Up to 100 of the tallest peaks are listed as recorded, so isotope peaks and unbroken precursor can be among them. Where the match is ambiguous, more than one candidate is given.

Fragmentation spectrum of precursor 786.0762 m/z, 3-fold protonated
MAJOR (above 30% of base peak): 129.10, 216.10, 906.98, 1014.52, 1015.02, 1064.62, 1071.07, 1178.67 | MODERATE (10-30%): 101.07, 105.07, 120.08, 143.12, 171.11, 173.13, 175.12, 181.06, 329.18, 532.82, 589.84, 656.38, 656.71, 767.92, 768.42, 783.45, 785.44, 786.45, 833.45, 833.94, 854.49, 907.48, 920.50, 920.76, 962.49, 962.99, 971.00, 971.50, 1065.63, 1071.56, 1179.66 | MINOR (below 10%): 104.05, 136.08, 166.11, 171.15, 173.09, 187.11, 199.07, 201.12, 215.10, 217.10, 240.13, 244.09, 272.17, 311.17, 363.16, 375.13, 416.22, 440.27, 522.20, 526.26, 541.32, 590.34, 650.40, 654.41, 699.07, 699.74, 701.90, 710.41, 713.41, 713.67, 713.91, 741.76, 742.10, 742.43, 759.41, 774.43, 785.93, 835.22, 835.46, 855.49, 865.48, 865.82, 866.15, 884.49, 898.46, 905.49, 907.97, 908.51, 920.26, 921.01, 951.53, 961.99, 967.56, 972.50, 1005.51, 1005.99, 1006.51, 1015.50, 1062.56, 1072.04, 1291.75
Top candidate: SQLSQFMDQINPLAELTHKR
P(correct): 99%
Modified residues: none; Theoretical neutral mass: 2355.2005 Da; Error: +2.7 ppm; Intensity explained: 67%; Cleavages seen: 17 of 19; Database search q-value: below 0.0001; Protein: DNA-directed RNA polymerase subunit beta (rpoB, B2UQY2); Residues: 443-462; Precursor neutral mass: 2355.207 Da; Residues the ladder does not order: S1-Q2, H18-K19
Identified fragments:
imm. Q: 101.07
imm. M: 104.05
imm. F: 120.08
LS-CO internal: 173.13
y1: 175.12
b2-NH3: 199.07
LS internal: 201.12
b2: 216.10
b2 M+1: 217.10
DQ internal: 244.09
b3-H2O: 311.17
b3: 329.18
SQF internal: 363.16
MDQ internal: 375.13
b4: 416.22
y3: 440.27
QFMD internal: 522.20
b5-H2O: 526.26
y9²⁺: 532.82
y4: 541.32
y10²⁺: 589.84
y10²⁺ M+1: 590.34
y5: 654.41
y12-NH3²⁺: 701.90
y12²⁺: 710.41
y13-NH3²⁺: 759.41
y13²⁺: 767.92
y13²⁺ M+1: 768.42
y6: 783.45
y14²⁺: 833.45
y14²⁺ M+1: 833.94
y7: 854.49
y7 M+1: 855.49
y15-NH3²⁺: 898.46
y15²⁺: 906.98
y15²⁺ M+1: 907.48
y16-H2O²⁺: 961.99
y16-NH3²⁺: 962.49
y16-NH3²⁺ M+1: 962.99
y8: 967.56
y16²⁺: 971.00
y16²⁺ M+1: 971.50
y17-H2O²⁺: 1005.51
y17²⁺: 1014.52
y17²⁺ M+1: 1015.02
y18-NH3²⁺: 1062.56
y9: 1064.62
y9 M+1: 1065.63
y18²⁺: 1071.07
y18²⁺ M+1: 1071.56
y10: 1178.67
y11: 1291.75

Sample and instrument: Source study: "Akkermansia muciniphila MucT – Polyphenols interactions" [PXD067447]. Sample source (organism): Akkermansia muciniphila ATCC BAA-835. Conditions of this sample: strain: MucT (ATCC BAA-835); material: cells; medium: basal medium; treatment: vehicle control; time: 21 h. Proteolysis: trypsin. Fragmentation by HCD; spectra measured on Orbitrap Exploris 480.